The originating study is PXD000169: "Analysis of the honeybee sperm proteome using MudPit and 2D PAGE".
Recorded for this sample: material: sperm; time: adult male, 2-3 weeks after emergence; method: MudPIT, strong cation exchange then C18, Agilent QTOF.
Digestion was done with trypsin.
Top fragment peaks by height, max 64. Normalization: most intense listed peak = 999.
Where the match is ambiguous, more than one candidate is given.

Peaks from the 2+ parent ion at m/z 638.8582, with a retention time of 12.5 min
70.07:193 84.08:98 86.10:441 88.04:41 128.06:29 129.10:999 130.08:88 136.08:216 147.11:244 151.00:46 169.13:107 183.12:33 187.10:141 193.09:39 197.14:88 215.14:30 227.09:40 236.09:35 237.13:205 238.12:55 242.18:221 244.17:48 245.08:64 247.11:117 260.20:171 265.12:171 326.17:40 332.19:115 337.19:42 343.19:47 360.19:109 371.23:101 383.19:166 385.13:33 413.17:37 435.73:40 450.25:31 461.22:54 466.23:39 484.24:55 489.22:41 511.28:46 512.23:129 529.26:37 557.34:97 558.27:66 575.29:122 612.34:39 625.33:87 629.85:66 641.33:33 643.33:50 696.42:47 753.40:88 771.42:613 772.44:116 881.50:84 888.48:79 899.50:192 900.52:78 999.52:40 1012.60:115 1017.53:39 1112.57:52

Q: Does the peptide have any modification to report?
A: No.

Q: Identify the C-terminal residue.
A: It is lysine (K).

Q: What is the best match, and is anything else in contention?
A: YTIKPVADELK
Estimated probability: 0.99

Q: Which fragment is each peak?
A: {"70.07": "P immonium", "84.08": "K-NH3 immonium", "86.10": "L/I immonium", "88.04": "D immonium", "129.10": "y_1-H2O", "130.08": "y_1-NH3", "136.08": "Y immonium", "147.11": "y_1", "215.14": "TI internal", "237.13": "a_2", "245.08": "DE internal", "247.11": "b_2-H2O", "260.20": "y_2", "265.12": "b_2", "343.19": "b_6-NH3^2", "360.19": "b_3-H2O", "371.23": "y_3-H2O", "383.19": "PVAD internal", "435.73": "b_8-H2O^2", "450.25": "y_8^2", "512.23": "PVADE internal", "557.34": "y_10^2", "558.27": "y_5-NH3", "575.29": "y_5", "625.33": "PVADEL internal", "629.85": "parent-H2O^2", "753.40": "y_7-H2O", "771.42": "y_7", "881.50": "y_8-H2O", "888.48": "b_8", "899.50": "y_8", "999.52": "b_9-H2O", "1012.60": "y_9", "1017.53": "b_9", "1112.57": "b_10-H2O"}

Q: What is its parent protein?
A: Phosphoglycerate kinase (411576, A0A7M7R8E3), residues 74 to 84.